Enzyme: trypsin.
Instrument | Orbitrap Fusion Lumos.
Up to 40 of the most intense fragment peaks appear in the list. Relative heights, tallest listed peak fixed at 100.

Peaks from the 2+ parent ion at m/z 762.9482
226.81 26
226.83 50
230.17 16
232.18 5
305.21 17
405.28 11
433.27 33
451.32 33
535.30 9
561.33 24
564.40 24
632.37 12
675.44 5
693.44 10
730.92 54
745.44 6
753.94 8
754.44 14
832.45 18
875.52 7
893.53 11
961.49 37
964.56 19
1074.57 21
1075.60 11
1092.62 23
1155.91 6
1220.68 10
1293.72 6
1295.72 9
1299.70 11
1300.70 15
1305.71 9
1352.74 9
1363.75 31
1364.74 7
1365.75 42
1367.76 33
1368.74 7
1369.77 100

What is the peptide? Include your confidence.
[TMTpro]-QQAEAELK[TMTpro] [0.99]

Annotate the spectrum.
305.21	cleaved tag
405.28	a1
433.27	b1
451.32	y1
561.33	b2
564.40	y2
632.37	b3
675.44	y3-H2O
693.44	y3
753.94	parent-H2O²⁺
754.44	parent-NH3²⁺
832.45	b5
875.52	y5-H2O
893.53	y5
961.49	b6
964.56	y6
1074.57	b7
1075.60	y7-NH3
1092.62	y7

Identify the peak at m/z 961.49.
The peak at m/z 961.49 is assigned to b6, which represents the first 6 residues (QQAEAE), charge 1+.

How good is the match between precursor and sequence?
Calculated m/z: 762.9475; error: +0.9 ppm.

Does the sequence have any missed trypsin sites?
None present.